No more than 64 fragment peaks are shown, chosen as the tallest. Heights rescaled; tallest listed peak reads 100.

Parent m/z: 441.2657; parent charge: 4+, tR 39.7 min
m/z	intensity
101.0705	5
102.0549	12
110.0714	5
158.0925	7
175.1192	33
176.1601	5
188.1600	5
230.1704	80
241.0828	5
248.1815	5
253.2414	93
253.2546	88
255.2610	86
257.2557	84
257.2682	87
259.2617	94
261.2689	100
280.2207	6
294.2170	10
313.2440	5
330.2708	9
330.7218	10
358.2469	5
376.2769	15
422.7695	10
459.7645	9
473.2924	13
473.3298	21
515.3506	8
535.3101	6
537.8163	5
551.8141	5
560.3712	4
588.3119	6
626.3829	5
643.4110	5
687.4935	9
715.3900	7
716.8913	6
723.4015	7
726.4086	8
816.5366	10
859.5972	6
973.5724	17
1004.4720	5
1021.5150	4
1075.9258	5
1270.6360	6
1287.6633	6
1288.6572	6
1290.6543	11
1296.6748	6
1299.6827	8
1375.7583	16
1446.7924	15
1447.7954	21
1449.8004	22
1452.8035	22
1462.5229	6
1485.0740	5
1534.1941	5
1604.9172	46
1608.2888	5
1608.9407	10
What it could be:
  (+229.16)-K(+229.16)QEEEQK(+229.16)R	probable, 90%
PTMs: a TMT 6/10/11-plex tag on the N-terminus, a TMT 6/10/11-plex tag on K1 and a TMT 6/10/11-plex tag on K7 | Molecular formula: C67[13C]12H135N18[15N]3O23 | Calculated mass: 1761.0353 Da | Error: -0.9 ppm | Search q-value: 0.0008 | Neutral mass: 1761.034 Da
Fragment matches:
101.0705	5	imm Q
102.0549	12	imm E
110.0714	5	n/a
158.0925	7	y1-NH3
175.1192	33	y1
176.1601	5	n/a
188.1600	5	n/a
230.1704	80	intact tag
241.0828	5	n/a
248.1815	5	n/a
253.2414	93	n/a
253.2546	88	n/a
255.2610	86	n/a
257.2557	84	n/a
257.2682	87	n/a
259.2617	94	n/a
261.2689	100	n/a
280.2207	6	n/a
294.2170	10	b1^2
313.2440	5	n/a
330.2708	9	n/a
330.7218	10	y3^2
358.2469	5	b2^2
376.2769	15	n/a
422.7695	10	b3^2
459.7645	9	y5^2
473.2924	13	n/a
473.3298	21	n/a
515.3506	8	y2-NH3
535.3101	6	n/a
537.8163	5	n/a
551.8141	5	b5^2
560.3712	4	n/a
588.3119	6	y7^2
626.3829	5	n/a
643.4110	5	y3-NH3
687.4935	9	a2
715.3900	7	n/a
716.8913	6	n/a
723.4015	7	n/a
726.4086	8	n/a
816.5366	10	a3
859.5972	6	n/a
973.5724	17	b4
1004.4720	5	n/a
1021.5150	4	n/a
1075.9258	5	n/a
1270.6360	6	n/a
1287.6633	6	n/a
1288.6572	6	n/a
1290.6543	11	n/a
1296.6748	6	n/a
1299.6827	8	n/a
1375.7583	16	n/a
1446.7924	15	n/a
1447.7954	21	n/a
1449.8004	22	n/a
1452.8035	22	n/a
1462.5229	6	n/a
1485.0740	5	n/a
1534.1941	5	n/a
1604.9172	46	n/a
1608.2888	5	n/a
1608.9407	10	n/a

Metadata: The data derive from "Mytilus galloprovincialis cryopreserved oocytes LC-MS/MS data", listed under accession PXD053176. Origin (species): Mytilus galloprovincialis. Digested with trypsin. MS instrument: LTQ Orbitrap Elite.